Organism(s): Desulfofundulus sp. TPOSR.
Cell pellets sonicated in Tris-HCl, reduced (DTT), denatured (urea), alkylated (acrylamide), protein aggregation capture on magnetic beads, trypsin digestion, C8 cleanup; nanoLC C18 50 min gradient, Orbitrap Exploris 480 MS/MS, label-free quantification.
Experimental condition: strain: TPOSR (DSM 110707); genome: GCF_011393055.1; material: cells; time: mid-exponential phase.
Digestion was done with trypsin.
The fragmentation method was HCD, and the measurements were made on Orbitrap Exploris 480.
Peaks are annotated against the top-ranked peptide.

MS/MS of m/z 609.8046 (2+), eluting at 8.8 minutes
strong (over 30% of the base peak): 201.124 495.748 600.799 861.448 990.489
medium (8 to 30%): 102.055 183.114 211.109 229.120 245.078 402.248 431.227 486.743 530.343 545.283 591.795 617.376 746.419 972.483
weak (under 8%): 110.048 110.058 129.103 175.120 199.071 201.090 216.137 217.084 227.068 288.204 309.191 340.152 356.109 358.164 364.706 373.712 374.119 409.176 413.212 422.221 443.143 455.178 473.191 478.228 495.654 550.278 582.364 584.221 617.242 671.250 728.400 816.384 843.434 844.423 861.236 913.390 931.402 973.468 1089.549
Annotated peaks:
mz,ion
175.120,y1 +R
288.204,y2 +L
402.248,y3 +N
530.343,y4 +K
617.376,y5 +S
309.191,y5^2
746.419,y6 +E
373.712,y6^2
861.448,y7 +D
431.227,y7^2
990.489,y8 +E
495.748,y8^2
1089.549,y9 +V
545.283,y9^2
229.120,b2 +EV
358.164,b3 +E
473.191,b4 +D
931.402,b8
364.706,y6-18^2
843.434,y7-18
844.423,y7-17
422.221,y7-18^2
972.483,y8-18
973.468,y8-17
486.743,y8-18^2
211.109,b2-18
340.152,b3-18
455.178,b4-18
584.221,b5-18
671.250,b6-18
913.390,b8-18
102.055,a1
201.124,a2
600.799,prec-18^2
199.071,internal-ES-18
216.137,internal-SK
217.084,internal-ES
227.068,internal-ED-18
245.078,internal-ED
356.109,internal-EDE-18
374.119,internal-EDE
Potential peptides: {"EVEDESKNLR": "99%"}
Modifications: none
Elemental formula: C49H83N15O21
Calculated mass: 1217.5888 Da
Backbone bonds with an ion: 9 of 9
Measured neutral mass: 1217.595 Da
Cleavage: one end was not made by the enzyme